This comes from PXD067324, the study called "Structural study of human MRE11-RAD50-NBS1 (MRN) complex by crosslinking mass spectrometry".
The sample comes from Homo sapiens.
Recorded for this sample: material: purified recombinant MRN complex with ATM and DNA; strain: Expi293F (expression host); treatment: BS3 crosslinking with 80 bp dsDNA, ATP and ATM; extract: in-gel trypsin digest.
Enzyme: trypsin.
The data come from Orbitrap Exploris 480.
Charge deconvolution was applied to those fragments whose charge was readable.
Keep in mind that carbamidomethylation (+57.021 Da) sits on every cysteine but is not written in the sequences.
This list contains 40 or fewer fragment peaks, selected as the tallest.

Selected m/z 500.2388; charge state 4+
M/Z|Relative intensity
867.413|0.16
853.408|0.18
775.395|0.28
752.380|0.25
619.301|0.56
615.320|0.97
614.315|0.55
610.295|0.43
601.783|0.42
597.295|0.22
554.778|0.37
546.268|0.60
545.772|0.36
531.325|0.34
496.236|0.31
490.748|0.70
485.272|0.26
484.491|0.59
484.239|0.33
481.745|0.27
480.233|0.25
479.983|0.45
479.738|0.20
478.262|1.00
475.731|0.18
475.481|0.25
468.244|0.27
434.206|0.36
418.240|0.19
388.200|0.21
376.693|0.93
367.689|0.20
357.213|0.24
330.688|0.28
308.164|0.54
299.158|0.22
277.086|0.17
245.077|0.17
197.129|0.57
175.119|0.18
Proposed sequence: KLDQEM[+15.9949]EQLN[+0.9840]HHTTTR
Estimated confidence: 0.99
PTMs: oxidation on M6 and deamidation on N10 | Mass error: -0.6 ppm | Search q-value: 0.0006 | Source protein: DNA repair protein RAD50 (RAD50, Q92878) | Taxon: Homo sapiens | Precursor neutral mass: 1996.926 Da | Residues whose order the peaks leave open: K1-D3
Fragment assignments:
175.119  y1
478.262  y4
615.320  y5
308.164  y5 2+
752.380  y6
376.693  y6 2+
867.413  y7
434.206  y7 2+
490.748  y8 2+
554.778  y9 2+
619.301  y10 2+
357.213  b3
485.272  b4
614.315  b5
299.158  y5-H2O 2+
367.689  y6-H2O 2+
481.745  y8-H2O 2+
545.772  y9-H2O 2+
546.268  y9-NH3 2+
610.295  y10-H2O 2+
468.244  b4-NH3
484.239  prec-CH4SO 4+
277.086  int(EM[+15.9949])
484.491  prec-CH4SO 4+ isotope